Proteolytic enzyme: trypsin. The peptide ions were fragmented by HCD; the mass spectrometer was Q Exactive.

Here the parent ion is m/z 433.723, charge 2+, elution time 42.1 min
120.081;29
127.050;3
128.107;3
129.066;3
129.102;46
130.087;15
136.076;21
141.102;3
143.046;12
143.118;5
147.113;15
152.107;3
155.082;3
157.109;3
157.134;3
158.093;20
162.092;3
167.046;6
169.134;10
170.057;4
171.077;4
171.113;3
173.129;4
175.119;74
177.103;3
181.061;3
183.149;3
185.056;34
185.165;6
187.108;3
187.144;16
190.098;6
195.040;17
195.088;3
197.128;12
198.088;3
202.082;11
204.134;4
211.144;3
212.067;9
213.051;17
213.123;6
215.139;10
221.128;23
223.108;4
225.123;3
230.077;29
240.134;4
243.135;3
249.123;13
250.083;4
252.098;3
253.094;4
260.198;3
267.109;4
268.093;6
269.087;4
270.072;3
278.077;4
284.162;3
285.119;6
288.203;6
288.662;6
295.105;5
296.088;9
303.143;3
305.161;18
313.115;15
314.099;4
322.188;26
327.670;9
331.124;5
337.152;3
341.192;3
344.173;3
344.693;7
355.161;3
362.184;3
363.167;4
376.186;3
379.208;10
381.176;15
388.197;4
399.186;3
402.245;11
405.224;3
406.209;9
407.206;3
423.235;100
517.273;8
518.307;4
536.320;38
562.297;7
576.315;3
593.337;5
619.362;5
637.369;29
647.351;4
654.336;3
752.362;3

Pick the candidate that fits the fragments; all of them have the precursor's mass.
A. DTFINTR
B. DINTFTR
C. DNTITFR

Candidate C: DNTITFR. b and y ions that find a matching peak: 1 for A, 2 for B and 7 for C.

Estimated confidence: 0.99
Assignments: imm. F = 120.081; y1-H2O = 157.109; y1-NH3 = 158.093; y1 = 175.119; internal TI-CO = 187.144; internal TI-H2O = 197.128; a2 = 202.082; b2-H2O = 212.067; b2-NH3 = 213.051; internal TI = 215.139; internal TF-CO = 221.128; b2 = 230.077; internal TF = 249.123; y2-NH3 = 305.161; b3-H2O = 313.115; b3-NH3 = 314.099; y2 = 322.188; b3 = 331.124; y3-H2O = 405.224; y3-NH3 = 406.209; y3 = 423.235; y4-H2O = 518.307; y4 = 536.320; y5-H2O = 619.362; y5 = 637.369